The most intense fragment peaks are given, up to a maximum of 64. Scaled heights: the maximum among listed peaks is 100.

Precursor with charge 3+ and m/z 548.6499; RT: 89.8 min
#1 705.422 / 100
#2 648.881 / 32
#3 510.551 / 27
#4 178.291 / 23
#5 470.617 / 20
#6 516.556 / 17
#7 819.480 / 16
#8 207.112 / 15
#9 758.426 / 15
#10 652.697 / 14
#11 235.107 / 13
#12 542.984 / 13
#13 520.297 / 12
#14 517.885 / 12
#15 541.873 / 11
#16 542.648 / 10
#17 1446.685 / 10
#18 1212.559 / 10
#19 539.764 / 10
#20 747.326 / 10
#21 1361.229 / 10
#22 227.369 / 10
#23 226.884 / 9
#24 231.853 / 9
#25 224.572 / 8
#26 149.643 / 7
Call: SFIQHIVSLVHHVK (90%)
PTMs: none | Formula: C77H122N22O18 | Theoretical neutral mass: 1642.9307 Da | Precursor mass error: -1.7 ppm | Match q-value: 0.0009 | Protein match: Bcl-2-associated transcription factor 1 (Bclaf1, Q8K019) | Protein's organism: Mus musculus | Neutral mass: 1642.928 Da | Specificity: one end was not made by the enzyme | Order not shown by the fragments: S1-F2, Q4-V7, S8-V10, H11-K14
Fragment assignments:
* 207.11 = a2
* 235.11 = b2
* 470.62 = y12+++
* 520.30 = y4
* 542.65 = precursor-H2O+++
* 542.98 = precursor-H2O+++ 13C
* 648.88 = y11++
* 705.42 = y12++
* 819.48 = y7

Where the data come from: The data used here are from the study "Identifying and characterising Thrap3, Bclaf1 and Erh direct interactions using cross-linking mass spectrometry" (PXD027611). The sample was prepared from Mus musculus. Experimental condition: strain: mouse embryonic stem cells; material: nuclear extract; treatment: DSSO cross-linking; extract: anti-ARID1A immunoprecipitation, high-pH reversed-phase fractionated. Proteins were digested with trypsin. Tandem mass spectra were obtained on Orbitrap Fusion Lumos by means of CID fragmentation.